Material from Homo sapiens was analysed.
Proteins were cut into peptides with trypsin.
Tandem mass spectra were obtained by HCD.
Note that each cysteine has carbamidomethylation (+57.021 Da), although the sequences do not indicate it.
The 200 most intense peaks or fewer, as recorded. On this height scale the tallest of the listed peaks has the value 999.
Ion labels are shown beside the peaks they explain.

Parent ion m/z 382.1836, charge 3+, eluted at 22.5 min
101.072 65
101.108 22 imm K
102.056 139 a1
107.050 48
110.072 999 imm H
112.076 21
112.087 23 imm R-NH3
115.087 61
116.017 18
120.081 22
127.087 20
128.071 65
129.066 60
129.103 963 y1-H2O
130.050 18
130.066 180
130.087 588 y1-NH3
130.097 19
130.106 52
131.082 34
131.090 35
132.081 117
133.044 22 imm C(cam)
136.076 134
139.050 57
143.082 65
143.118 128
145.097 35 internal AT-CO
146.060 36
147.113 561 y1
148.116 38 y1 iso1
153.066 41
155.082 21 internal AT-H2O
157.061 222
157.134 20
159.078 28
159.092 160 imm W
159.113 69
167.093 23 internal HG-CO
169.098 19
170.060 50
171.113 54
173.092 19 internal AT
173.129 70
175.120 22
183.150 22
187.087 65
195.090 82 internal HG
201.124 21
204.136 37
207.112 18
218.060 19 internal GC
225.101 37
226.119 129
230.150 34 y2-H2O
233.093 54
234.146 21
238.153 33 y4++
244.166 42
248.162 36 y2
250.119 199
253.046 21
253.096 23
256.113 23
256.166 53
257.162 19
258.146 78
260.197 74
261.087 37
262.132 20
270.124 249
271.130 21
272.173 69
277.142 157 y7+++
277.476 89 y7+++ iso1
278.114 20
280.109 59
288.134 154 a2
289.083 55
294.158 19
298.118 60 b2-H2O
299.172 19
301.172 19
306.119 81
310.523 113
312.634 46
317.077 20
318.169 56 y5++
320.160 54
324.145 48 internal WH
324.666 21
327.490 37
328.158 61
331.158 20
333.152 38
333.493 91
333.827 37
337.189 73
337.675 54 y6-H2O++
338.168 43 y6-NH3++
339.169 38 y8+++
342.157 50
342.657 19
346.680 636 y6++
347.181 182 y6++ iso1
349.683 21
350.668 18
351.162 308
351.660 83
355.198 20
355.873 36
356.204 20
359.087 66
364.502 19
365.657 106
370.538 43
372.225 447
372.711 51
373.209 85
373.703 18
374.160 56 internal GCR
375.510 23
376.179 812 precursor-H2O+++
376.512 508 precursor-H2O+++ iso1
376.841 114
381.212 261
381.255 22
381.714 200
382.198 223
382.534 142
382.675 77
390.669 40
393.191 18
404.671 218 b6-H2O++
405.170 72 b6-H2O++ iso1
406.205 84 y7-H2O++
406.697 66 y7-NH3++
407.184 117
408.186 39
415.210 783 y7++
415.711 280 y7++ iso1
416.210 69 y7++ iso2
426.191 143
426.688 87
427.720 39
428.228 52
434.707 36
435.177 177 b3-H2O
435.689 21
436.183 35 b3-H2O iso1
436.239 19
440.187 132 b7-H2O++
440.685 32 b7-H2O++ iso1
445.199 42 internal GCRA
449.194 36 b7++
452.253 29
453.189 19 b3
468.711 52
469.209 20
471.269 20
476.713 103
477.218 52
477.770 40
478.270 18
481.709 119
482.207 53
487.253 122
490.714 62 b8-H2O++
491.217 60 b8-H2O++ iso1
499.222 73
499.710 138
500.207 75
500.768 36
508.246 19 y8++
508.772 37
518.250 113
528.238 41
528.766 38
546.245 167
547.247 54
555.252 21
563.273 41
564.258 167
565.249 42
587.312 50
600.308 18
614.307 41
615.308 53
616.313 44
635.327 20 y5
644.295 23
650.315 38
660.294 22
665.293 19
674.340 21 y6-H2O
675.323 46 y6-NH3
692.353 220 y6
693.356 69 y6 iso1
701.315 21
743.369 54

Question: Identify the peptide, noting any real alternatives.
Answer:
1. EWHGCRATK	0.99